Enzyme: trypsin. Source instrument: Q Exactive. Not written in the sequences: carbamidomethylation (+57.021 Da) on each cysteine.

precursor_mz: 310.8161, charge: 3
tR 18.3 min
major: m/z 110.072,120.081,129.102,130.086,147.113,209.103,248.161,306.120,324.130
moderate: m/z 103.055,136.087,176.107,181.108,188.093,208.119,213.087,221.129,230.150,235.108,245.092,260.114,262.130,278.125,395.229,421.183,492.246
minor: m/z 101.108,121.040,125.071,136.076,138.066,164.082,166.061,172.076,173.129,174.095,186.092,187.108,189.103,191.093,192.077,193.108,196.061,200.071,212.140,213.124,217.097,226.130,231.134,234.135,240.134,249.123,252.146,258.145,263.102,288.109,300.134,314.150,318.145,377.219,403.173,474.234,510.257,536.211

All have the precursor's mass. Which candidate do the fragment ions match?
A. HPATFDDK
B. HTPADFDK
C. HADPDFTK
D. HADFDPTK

C, sequence HADPDFTK.

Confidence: high, 99%
Labelled peaks:
147.113: y(1)
248.161: y(2)
395.229: y(3)
510.257: y(4)
209.103: b(2)
324.130: b(3)
421.183: b(4)
536.211: b(5)
129.102: y(1)-H2O
130.086: y(1)-NH3
230.150: y(2)-H2O
231.134: y(2)-NH3
377.219: y(3)-H2O
492.246: y(4)-H2O
191.093: b(2)-H2O
306.120: b(3)-H2O
403.173: b(4)-H2O
181.108: a(2)
213.087: int DP
221.129: int FT-CO
235.108: int DF-CO
249.123: int FT
263.102: int DF
101.108: K immonium
110.072: H immonium
120.081: F immonium